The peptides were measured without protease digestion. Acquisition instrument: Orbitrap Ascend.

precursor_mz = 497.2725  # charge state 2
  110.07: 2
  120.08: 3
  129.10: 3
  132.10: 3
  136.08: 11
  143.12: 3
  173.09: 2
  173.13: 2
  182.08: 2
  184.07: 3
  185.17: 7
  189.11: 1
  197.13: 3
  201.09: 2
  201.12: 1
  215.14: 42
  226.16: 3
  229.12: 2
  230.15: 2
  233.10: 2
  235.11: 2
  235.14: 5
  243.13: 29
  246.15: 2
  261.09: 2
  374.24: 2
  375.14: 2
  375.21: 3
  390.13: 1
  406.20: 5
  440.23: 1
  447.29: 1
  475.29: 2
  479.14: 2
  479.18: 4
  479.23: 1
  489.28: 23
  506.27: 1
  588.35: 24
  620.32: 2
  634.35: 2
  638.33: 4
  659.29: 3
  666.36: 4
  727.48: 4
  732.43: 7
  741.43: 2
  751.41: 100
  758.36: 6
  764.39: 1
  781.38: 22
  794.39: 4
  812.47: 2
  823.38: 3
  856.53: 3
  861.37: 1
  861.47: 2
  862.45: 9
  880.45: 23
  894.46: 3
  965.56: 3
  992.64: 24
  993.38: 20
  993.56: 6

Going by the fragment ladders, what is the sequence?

The precursor m/z of 497.2725 at charge 2+ translates to a neutral mass of 992.530 Da.

y-ion ladder, read starting at the C-terminus, from H2O plus a proton (19.018):
y1 132.10: +113.08 = L/I
y2 246.15: +114.05 = N
y4 489.28: +243.13 = a gap, perhaps D + K, or R + S
y5 588.35: +99.07 = V
y6 751.41: +163.06 = Y
y7 880.45: +129.04 = E
Last y -> MH+ (whole peptide): 113.09 = L/I

The b ions, taken from the N-terminus, build up from a proton (1.007):
b2 243.13: +242.12 = a gap, perhaps E + L/I, or K + N
b3 406.20: +163.07 = Y
b(n) 862.45: +456.25 = an open gap
What is left from the last b ion to MH+ less water: 113.08 = L/I

Result: LEYV{243.13}NL, incomplete where a mass is shown. L = Leu or Ile.

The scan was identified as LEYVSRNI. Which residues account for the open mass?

Gap 243.13 -> SR (243.133)
Whole peptide: calculated 992.529 Da, measured 992.530.

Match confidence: 99%
Labelled peaks: [(132.10, "y1"), (136.08, "imm. Y"), (215.14, "a2"), (229.12, "y2-NH3"), (243.13, "b2"), (246.15, "y2"), (406.20, "b3"), (489.28, "y4"), (506.27, "YVSR internal"), (588.35, "y5"), (751.41, "y6"), (862.45, "b7"), (880.45, "y7")]